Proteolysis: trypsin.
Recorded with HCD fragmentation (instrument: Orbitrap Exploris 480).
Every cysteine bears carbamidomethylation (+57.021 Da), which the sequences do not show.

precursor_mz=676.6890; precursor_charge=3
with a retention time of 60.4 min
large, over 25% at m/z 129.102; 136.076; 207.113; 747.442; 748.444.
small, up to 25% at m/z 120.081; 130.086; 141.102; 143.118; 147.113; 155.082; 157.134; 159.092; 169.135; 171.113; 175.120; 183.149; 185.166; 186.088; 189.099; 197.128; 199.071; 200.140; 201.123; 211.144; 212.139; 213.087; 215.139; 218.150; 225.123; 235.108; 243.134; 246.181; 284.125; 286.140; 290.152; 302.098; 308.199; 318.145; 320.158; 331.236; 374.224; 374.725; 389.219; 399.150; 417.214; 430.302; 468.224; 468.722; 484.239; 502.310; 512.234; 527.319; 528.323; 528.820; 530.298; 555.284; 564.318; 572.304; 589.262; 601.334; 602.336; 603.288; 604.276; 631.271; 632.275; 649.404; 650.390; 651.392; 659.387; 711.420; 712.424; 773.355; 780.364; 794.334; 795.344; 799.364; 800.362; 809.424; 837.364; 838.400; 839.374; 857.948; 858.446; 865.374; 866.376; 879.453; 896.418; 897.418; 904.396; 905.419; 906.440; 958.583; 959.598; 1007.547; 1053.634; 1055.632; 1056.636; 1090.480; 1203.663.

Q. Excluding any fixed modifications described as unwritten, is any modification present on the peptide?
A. No modifications to list.

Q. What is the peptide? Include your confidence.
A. EIAPDADIPVKVEEFEVK
Assignment confidence: high
Could also be: none in contention

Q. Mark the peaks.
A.
m/z 120.081: imm. F
m/z 129.102: y1-H2O
m/z 130.086: y1-NH3
m/z 147.113: y1
m/z 215.139: a2
m/z 225.123: b2-H2O
m/z 243.134: b2
m/z 246.181: y2
m/z 572.304: y15(3+)
m/z 602.336: y10(2+)
m/z 809.424: y14(2+)
m/z 857.948: y15(2+)
m/z 858.446: y15(2+) isotope
m/z 879.453: y7
m/z 1007.547: y8
m/z 1203.663: y10